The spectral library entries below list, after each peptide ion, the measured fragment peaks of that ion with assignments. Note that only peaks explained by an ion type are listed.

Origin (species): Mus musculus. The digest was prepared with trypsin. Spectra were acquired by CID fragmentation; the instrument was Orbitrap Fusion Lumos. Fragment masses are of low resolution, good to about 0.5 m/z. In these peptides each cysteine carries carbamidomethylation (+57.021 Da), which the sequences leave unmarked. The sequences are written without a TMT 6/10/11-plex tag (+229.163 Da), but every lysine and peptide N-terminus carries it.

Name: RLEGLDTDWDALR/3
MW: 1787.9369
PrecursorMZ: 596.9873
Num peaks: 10
343.27 32 b_4^2
359.25 33 y_3
457.27 99 b_6^2
565.28 91 b_8^2
660.45 46 y_5
702.36 24 y_12^2
715.81 100 b_10^2
751.41 20 b_11^2
807.89 12 b_12^2
876.35 42 y_7
Est. probability: 0.99

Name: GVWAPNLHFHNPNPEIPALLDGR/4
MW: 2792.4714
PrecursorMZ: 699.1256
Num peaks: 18
232.20 4 y_2
371.27 18 y_7^2
460.21 4 y_4
540.99 16 y_10^2
572.23 46 b_3
643.32 2 b_4
644.25 6 y_6
645.38 1 y_6+i
646.74 11 y_12^2
647.57 100 y_17^3 or b_15^3
685.25 91 b_16^3
741.36 68 y_7
752.13 20 b_11^2
857.74 50 b_13^2
970.83 14 y_17^2 or b_15^2
1027.30 55 b_16^2
1080.59 8 y_10
1081.60 4 y_10+i
Est. probability: 0.99